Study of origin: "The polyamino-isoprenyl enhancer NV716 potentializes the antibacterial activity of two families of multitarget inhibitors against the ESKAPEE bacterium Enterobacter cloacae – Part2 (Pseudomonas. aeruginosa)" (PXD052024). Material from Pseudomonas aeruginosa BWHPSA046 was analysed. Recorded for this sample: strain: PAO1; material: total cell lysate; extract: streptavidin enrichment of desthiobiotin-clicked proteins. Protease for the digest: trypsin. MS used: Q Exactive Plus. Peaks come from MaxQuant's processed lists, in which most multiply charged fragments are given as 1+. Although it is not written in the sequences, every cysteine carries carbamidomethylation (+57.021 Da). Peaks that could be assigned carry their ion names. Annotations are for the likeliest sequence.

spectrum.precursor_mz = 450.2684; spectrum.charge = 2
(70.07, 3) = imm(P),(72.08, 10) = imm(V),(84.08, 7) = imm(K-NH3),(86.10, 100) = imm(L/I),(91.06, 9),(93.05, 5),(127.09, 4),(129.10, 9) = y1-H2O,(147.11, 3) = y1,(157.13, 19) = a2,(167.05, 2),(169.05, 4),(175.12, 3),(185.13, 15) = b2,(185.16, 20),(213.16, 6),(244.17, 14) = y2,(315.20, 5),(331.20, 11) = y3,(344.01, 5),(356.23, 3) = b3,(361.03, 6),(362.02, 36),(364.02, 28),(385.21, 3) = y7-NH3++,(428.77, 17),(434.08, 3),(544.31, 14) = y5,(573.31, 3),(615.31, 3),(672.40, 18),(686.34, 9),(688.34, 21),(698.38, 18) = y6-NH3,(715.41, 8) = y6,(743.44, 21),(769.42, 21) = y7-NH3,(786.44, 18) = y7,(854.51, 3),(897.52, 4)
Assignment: IAK(+43.01)NVSPK
Posterior probability: 90%
Lower-ranked matches: none
Mass error: -1.5 ppm
Share of listed intensity explained: 54%
Bond coverage: 6 of 7
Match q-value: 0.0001
Order not fixed by the main ion series: N4-V5